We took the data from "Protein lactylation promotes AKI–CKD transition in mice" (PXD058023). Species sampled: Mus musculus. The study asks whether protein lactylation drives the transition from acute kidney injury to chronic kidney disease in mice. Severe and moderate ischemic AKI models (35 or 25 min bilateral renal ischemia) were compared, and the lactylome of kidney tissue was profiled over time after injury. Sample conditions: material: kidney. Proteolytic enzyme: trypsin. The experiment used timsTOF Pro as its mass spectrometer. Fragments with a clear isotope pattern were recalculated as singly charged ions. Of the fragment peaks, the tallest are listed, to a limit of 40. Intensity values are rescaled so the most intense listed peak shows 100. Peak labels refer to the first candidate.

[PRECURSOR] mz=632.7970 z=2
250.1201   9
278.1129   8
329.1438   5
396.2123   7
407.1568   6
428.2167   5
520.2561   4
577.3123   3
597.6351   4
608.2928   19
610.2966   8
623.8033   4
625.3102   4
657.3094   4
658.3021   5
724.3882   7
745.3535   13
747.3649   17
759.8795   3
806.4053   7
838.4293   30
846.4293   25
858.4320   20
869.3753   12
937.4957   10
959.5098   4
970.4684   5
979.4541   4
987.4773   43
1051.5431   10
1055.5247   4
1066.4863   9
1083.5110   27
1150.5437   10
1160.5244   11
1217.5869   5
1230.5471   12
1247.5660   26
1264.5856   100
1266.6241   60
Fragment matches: y2 +K(hib)Y = 396.2123, y4 +PD = 608.2928, y5 +H = 745.3535, y6 +L = 858.4320, y7 +E = 987.4773, y8 +Y = 1150.5437, b2 +NY = 278.1129, b3 +E = 407.1568, b7 = 869.3753, b8 +K(hib) = 1083.5110, b8-NH3 = 1066.4863, a2 = 250.1201, p = 1264.5856
Top candidate: NYELHPDK(hib)Y
ID confidence: good
PTMs: hydroxyisobutyrylation on K8; Elemental formula: C58H81N13O19; Monoisotopic mass: 1263.5772 Da; Intensity explained: 50%; Neutral mass: 1263.579 Da; Stretches of unproven order: P6-D7